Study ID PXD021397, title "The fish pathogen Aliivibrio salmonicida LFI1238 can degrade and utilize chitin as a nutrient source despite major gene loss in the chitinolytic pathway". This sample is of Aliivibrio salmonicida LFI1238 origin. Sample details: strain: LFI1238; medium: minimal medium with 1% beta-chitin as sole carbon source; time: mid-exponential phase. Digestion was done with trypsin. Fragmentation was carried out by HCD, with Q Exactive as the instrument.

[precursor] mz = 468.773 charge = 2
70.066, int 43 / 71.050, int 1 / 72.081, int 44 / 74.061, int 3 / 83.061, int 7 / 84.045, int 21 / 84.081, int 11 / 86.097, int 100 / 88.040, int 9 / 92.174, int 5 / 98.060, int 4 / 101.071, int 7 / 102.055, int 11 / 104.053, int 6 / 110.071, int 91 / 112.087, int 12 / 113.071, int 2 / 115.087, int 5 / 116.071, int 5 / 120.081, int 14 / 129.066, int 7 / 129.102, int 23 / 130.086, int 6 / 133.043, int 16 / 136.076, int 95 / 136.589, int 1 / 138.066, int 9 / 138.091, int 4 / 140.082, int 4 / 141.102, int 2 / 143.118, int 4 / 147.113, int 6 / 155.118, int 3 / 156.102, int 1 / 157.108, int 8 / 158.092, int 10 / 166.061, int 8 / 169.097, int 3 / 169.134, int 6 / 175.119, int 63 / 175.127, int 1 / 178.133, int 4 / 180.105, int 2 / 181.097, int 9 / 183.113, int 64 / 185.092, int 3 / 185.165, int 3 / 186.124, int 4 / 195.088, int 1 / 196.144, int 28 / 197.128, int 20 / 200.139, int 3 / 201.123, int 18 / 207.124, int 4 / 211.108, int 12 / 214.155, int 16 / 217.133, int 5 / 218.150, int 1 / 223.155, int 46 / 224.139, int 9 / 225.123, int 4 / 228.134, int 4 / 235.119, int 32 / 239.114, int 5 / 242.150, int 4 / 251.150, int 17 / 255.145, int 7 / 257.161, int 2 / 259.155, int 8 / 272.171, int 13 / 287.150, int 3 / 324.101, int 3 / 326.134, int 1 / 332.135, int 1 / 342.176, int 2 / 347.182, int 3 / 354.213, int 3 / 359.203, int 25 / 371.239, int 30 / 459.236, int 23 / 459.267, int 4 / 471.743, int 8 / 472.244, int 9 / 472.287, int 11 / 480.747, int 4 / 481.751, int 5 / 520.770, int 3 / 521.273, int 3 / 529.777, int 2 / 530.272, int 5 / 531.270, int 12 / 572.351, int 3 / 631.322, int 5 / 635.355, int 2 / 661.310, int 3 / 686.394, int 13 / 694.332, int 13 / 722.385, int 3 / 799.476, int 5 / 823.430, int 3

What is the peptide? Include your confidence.
HINLLGNR - confident

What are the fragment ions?
  175.119 y_1
  459.267 y_4
  572.351 y_5
  686.394 y_6
  799.476 y_7
  251.150 b_2
  157.108 y_1-H2O
  158.092 y_1-NH3
  347.182 b_3-H2O
  223.155 a_2
  86.097 imm(L/I)
  110.071 imm(H)
  112.087 imm(R-NH3)